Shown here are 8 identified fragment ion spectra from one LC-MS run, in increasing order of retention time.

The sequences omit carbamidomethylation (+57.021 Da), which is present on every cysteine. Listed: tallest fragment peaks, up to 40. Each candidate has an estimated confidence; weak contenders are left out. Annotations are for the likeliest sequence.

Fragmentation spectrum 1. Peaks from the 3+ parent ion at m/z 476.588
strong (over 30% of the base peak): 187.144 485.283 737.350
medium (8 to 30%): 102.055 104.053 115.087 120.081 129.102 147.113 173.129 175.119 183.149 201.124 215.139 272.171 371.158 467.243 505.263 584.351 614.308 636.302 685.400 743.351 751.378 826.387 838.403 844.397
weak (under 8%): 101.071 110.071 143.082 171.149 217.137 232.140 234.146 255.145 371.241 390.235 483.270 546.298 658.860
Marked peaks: 102.06 (E immonium), 104.05 (M immonium), 115.09 (a2), 143.08 (b2), 175.12 (y1), 255.15 (y2-NH3), 272.17 (y2), 371.24 (y3), 483.27 (b5), 485.28 (y4), 584.35 (y5), 614.31 (b6), 685.40 (y6), 743.35 (b7), 826.39 (b8-H2O), 844.40 (b8)
Putative IDs:
1. AARPSMETVNVPR, confident
Chemical formula: C59H102N20O19S | Precursor neutral mass: 1426.742 Da

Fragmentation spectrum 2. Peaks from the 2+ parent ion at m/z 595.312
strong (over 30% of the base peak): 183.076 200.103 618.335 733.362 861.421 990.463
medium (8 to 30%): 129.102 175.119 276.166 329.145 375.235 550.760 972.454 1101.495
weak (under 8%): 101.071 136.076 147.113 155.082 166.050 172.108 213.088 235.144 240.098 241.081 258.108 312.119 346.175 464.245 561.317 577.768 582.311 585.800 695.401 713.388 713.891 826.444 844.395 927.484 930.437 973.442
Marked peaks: 136.08 (Y immonium), 175.12 (y1), 235.14 (a2), 346.18 (b3-H2O), 464.25 (y9(2+)), 582.31 (y6), 695.40 (y7), 826.44 (y8), 927.48 (y9)
Putative IDs:
1. VYTMLAHAAGR, fairly confident
Chemical formula: C52H84N16O14S | Precursor neutral mass: 1188.609 Da
Another precursor seems to contribute: AQEQDGWVTR (2+), giving 200.10 (b2), 276.17 (y2), 329.15 (b3), 375.24 (y3), 561.32 (y4), 618.34 (y5), 733.36 (y6), 861.42 (y7), 990.46 (y8)

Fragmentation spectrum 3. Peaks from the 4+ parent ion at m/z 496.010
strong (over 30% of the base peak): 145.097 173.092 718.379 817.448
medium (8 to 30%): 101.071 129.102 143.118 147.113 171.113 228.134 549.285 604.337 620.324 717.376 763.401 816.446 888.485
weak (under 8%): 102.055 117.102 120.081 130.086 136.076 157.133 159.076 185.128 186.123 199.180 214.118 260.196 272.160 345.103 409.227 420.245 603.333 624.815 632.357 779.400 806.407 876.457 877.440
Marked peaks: 102.06 (E immonium), 129.10 (y1-H2O), 130.09 (y1-NH3), 136.08 (Y immonium), 143.12 (a2), 147.11 (y1), 171.11 (b2), 228.13 (b3), 420.25 (y4), 549.29 (y5), 620.32 (y6), 624.82 (b12(2+)), 876.46 (b8)
Putative IDs:
1. LGGYKNDKVDSALAEATTK, fairly confident
Chemical formula: C85H141N23O31 | Precursor neutral mass: 1980.011 Da
Another precursor seems to contribute: TAVNDDILK (2+), giving 173.09 (b2), 260.20 (y2), 272.16 (b3), 603.33 (y5), 717.38 (y6), 816.45 (y7)

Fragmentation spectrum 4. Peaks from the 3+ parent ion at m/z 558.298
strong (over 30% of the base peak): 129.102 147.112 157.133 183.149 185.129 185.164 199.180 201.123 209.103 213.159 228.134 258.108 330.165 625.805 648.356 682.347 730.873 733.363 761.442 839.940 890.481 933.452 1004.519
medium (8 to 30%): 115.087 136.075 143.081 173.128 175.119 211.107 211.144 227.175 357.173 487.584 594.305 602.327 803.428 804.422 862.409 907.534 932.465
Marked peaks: 129.10 (y1-H2O), 147.11 (y1), 185.16 (a2), 213.16 (b2), 487.58 (y13(3+)), 625.81 (y11(2+)), 682.35 (y12(2+)), 730.87 (y13(2+))
Putative IDs:
1. VLPITCDVTKGDQVK, fairly confident
Chemical formula: C72H125N19O24S | Precursor neutral mass: 1671.872 Da

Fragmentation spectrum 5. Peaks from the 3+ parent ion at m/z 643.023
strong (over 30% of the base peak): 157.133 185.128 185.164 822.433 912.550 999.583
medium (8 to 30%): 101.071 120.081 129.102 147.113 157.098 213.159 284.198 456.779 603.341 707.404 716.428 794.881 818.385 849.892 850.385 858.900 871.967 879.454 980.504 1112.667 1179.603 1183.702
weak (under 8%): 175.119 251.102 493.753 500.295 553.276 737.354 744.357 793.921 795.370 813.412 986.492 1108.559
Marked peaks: 101.07 (Q immonium), 129.10 (y1-H2O), 147.11 (y1), 157.10 (internal-VG), 157.13 (a2), 185.13 (b2), 284.20 (b3), 456.78 (y8(2+)), 500.30 (y9(2+)), 603.34 (y5), 716.43 (y6), 744.36 (b8), 793.92 (y15(2+)), 822.43 (y16(2+)), 871.97 (y17(2+)), 912.55 (y8), 999.58 (y9), 1112.67 (y10), 1183.70 (y11)
Putative IDs:
1. ALVGSSNDALSPVIEQAKK, confident
Chemical formula: C83H143N23O29 | Precursor neutral mass: 1926.047 Da
Another precursor seems to contribute: VIQDFM[Oxidation]AQTGDVEFGKK (3+), giving 213.16 (b2), 707.40 (y6), 879.45 (y8), 980.50 (y9), 1108.56 (y10), 1179.60 (y11)

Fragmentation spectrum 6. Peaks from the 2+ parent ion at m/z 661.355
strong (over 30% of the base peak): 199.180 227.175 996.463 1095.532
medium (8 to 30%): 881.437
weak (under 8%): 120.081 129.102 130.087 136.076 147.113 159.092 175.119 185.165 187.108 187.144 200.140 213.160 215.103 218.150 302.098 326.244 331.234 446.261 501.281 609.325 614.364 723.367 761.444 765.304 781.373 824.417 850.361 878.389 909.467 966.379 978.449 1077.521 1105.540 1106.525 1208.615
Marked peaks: 129.10 (y1-H2O), 130.09 (y1-NH3), 136.08 (Y immonium), 147.11 (y1), 185.17 (internal-IV-CO), 187.11 (internal-VD-CO), 199.18 (a2), 200.14 (y2-H2O), 213.16 (internal-IV), 215.10 (internal-VD), 218.15 (y2), 227.18 (b2), 326.24 (b3), 331.23 (y3), 446.26 (y4), 609.33 (y5), 723.37 (y6), 824.42 (y7), 881.44 (y8), 978.45 (y9-H2O), 996.46 (y9), 1077.52 (y10-H2O), 1095.53 (y10), 1208.62 (y11)
Putative IDs:
1. IIVDGTNYDLAK, confident
Chemical formula: C59H96N14O20 | Precursor neutral mass: 1320.695 Da

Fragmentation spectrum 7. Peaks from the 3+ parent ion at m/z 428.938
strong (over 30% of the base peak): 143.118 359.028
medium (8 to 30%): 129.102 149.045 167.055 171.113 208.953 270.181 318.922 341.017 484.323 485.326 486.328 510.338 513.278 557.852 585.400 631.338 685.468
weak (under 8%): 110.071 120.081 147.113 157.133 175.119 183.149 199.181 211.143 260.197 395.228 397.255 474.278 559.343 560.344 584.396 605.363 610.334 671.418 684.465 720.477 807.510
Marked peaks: 110.07 (H immonium), 129.10 (y1-H2O), 143.12 (a2), 147.11 (y1), 171.11 (b2), 260.20 (y2), 395.23 (internal-PPIS), 397.26 (y3), 510.34 (y4), 557.85 (y10(2+)), 605.36 (internal-PPISPI), 720.48 (y6), 807.51 (y7)
Putative IDs:
1. AVPPISPIIHIK, confident
Chemical formula: C62H105N15O14 | Precursor neutral mass: 1283.792 Da

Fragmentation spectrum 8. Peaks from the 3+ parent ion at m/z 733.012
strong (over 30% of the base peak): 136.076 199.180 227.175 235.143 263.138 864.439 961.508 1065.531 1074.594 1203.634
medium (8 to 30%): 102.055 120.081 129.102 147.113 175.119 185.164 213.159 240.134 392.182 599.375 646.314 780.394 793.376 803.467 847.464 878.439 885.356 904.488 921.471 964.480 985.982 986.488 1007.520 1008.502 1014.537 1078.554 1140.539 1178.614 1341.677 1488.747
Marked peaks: 102.06 (E immonium), 120.08 (F immonium), 129.10 (y1-H2O), 136.08 (Y immonium), 147.11 (y1), 235.14 (a2), 263.14 (b2), 392.18 (b3), 599.38 (y5), 803.47 (y7), 885.36 (b8), 1007.52 (y9), 1078.55 (y10)
Putative IDs:
1. YVEGGSYEYAAGM[Oxidation]GFPELIK, fairly confident
Chemical formula: C101H145N21O32S | Precursor neutral mass: 2196.014 Da
Another precursor seems to contribute: LIENPAAFYITFDNKEVGR (3+), giving 175.12 (y1), 227.18 (b2), 964.48 (y8), 1065.53 (y9), 1178.61 (y10), 1341.68 (y11), 1488.75 (y12)

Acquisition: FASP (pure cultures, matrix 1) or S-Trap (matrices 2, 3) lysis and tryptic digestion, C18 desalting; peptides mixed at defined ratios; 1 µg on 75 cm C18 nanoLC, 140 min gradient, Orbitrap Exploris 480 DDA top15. Enzyme used for proteolysis: trypsin. Tandem mass spectra were obtained on Orbitrap Exploris 480 by means of HCD fragmentation.